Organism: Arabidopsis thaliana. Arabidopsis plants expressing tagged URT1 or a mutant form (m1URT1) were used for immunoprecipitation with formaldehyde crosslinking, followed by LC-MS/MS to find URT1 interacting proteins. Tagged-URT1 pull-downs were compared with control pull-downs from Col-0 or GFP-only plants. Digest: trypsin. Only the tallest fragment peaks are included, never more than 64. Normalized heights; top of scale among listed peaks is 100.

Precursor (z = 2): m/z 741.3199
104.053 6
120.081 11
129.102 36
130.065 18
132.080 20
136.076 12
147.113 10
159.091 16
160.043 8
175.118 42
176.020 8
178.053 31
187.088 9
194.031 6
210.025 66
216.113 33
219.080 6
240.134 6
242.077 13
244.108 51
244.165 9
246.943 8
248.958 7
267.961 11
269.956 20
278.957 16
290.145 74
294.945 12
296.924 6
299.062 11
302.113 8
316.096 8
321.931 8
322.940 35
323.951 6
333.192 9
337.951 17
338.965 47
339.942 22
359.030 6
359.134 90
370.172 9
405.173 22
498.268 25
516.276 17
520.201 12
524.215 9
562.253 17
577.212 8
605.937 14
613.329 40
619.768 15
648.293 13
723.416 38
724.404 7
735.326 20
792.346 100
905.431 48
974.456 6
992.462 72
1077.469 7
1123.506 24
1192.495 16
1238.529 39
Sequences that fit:
#1 GWDMSLGSKDDDR (near certain)
PTMs: none
Chemical formula: C60H92N18O24S
Mass error: -0.0 ppm
Bond coverage: 11 of 12
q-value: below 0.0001
Observed mass: 1480.625 Da
Order not shown by the fragments: G1-W2
Annotated peaks: 175.118 y1 +R; 290.145 y2 +D; 405.173 y3 +D; 520.201 y4 +D; 648.293 y5 +K; 735.326 y6 +S; 792.346 y7 +G; 905.431 y8 +L; 992.462 y9 +S; 1123.506 y10 +M; 562.253 y10++; 1238.529 y11 +D; 619.768 y11++; 244.108 b2 +GW; 359.134 b3 +D; 577.212 b5 +MS; 1077.469 b10; 1192.495 b11 +D; 974.456 y9-H2O; 216.113 a2; 219.080 internal MS; 302.113 internal WD; 104.053 immonium M; 159.091 immonium W